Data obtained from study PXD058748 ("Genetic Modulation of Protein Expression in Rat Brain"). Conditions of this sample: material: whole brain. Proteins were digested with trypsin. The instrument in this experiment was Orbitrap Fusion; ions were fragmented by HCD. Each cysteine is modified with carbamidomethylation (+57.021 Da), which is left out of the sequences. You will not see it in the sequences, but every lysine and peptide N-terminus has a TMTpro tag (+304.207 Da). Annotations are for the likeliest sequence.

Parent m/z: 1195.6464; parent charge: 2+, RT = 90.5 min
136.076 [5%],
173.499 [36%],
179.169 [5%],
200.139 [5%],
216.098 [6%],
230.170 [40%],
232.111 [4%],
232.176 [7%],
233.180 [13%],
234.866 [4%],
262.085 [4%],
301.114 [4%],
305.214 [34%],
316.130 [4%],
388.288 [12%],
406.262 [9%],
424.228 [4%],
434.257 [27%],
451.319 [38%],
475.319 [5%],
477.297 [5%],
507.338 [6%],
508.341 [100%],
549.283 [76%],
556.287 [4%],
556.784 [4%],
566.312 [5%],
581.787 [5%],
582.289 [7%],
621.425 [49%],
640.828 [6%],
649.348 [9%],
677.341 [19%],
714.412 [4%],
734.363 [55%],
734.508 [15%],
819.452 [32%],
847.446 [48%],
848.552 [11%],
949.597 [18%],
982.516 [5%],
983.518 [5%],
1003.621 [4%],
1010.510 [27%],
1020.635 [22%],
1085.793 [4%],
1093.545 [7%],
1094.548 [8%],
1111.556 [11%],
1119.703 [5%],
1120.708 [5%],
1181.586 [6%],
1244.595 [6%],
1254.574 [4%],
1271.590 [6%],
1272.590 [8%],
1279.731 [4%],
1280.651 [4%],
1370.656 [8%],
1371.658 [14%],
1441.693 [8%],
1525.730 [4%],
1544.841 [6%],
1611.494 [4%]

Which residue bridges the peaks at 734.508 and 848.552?
A difference of 114.044 is observed; it matches asparagine (N), residue mass 114.043.

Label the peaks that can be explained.
451.32 (y1 +K) | 508.34 (y2 +G) | 621.43 (y3 +L) | 734.51 (y4 +I) | 848.55 (y5 +N) | 949.60 (y6 +T) | 1020.64 (y7 +A) | 1119.70 (y8 +V) | 1279.73 (y9 +C) | 434.26 (b1 +E) | 549.28 (b2 +D) | 677.34 (b3 +Q) | 734.36 (b4 +G) | 847.45 (b5 +I) | 1010.51 (b6 +Y) | 1111.56 (b7 +T) | 1271.59 (b8 +C) | 1370.66 (b9 +V) | 1441.69 (b10 +A) | 1093.55 (b7-18) | 406.26 (a1) | 649.35 (a3) | 819.45 (a5) | 982.52 (a6) | 216.10 (internal TN) | 262.09 (internal TC) | 301.11 (internal DQG) | 136.08 (Imm-Y) | 305.21 (intact tag) | 983.52 (a6 M+1) | 1094.55 (b7-18 M+1) | 1120.71 (y8 M+1) | 1272.59 (b8 M+1)

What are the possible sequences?
#1 EDQGIYTCVATNILGK | 99%

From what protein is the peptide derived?
Neurofascin (Nfasc, P97685), residues 494 to 509.